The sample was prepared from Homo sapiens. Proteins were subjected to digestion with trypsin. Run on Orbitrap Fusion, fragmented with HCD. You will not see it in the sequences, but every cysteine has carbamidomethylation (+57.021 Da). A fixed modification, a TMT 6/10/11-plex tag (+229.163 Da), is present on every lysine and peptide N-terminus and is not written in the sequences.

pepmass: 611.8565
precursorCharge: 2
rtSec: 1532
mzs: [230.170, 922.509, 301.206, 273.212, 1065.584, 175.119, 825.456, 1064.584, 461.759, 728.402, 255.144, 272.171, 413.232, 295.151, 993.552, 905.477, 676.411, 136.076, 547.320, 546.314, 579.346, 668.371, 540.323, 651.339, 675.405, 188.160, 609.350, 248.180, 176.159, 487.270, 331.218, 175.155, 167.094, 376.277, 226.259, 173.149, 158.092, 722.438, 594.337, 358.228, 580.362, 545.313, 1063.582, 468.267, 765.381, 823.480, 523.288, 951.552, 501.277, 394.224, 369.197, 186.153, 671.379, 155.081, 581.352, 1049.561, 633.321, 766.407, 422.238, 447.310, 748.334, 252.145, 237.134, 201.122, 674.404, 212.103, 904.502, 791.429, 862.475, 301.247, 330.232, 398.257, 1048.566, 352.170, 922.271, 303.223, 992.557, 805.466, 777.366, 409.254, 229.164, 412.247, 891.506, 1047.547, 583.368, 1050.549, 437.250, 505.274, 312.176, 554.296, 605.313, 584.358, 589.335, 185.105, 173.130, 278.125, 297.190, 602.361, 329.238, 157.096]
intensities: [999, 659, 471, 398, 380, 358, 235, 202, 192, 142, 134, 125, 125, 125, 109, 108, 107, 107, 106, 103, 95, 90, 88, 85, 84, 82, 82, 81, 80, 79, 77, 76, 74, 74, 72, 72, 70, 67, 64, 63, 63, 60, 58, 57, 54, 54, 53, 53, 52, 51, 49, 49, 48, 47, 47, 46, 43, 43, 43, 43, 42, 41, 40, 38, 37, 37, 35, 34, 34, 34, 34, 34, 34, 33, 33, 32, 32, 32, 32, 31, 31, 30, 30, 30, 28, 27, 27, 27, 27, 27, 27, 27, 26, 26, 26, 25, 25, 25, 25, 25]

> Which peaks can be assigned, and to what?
{"y1-17": 158.09, "y1": 175.12, "int(PGG)": 212.10, "intact tag": 230.17, "y2-17": 255.14, "y2": 272.17, "a1": 273.21, "b1": 301.21, "b2": 398.26, "y8^2+": 413.23, "int(PPGGL)": 422.24, "y9^2+": 461.76, "y4": 501.28, "int(PPGGLT)": 523.29, "int(PGGLTQ)": 554.30, "b5": 609.35, "y6": 671.38, "b6": 722.44, "y7": 728.40, "b7": 823.48, "y8": 825.46, "y9-18": 904.50, "y9-17": 905.48, "y9": 922.51, "b8": 951.55}

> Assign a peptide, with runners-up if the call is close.
APPGGLTQPR
Confidence in the match: 0.99

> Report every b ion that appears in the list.
b1, b2, b5, b6, b7 and b8.